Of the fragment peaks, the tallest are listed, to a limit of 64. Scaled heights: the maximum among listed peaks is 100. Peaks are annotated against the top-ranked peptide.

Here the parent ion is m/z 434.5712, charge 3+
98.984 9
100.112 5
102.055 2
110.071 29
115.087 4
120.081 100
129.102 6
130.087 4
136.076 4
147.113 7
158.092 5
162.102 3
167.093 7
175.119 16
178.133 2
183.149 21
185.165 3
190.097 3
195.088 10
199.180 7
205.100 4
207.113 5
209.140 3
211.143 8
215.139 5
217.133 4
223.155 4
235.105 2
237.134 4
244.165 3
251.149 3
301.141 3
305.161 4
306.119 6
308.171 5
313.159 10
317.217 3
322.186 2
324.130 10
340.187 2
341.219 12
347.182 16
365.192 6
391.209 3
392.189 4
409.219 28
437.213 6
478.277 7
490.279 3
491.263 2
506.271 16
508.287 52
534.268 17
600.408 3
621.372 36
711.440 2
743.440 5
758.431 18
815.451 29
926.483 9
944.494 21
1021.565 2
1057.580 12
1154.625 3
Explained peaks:
y(1) +R	175.119
y(2) +F	322.186
y(3) +S	409.219
y(4) +V	508.287
y(5) +I	621.372
y(6) +H	758.431
y(7) +G	815.451
y(8) +E	944.494
y(9) +L	1057.580
y(10) +P	1154.625
y(1)-NH3	158.092
y(2)-NH3	305.161
y(3)-H2O	391.209
y(3)-NH3	392.189
y(4)-H2O	490.279
y(4)-NH3	491.263
y(8)-H2O	926.483
a(2)	217.133
int GH-CO	167.093
int PL-CO	183.149
int GH	195.088
int SF-CO	207.113
int PL	211.143
int HI-CO	223.155
int SF	235.105
int HI	251.149
int EGH-H2O	306.119
int GHI	308.171
int EGH	324.130
int PLE	340.187
int LEGH	437.213
int PLEGH	534.268
Imm-E	102.055
Imm-H	110.071
Imm-F	120.081
Interpretation: FPLEGHIVSFR
Chance of being right: 99%
Modified residues: none; Calculated mass: 1300.6928 Da; Mass error: -0.8 ppm; Cleavages seen: 10 of 10; Measured neutral mass: 1300.692 Da; Residues the ladder does not order: none

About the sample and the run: Origin (species): Schistosoma mansoni. Recorded for this sample: material: male head; time: adult, 45 days after mouse infection; sex: male. The protease here was trypsin.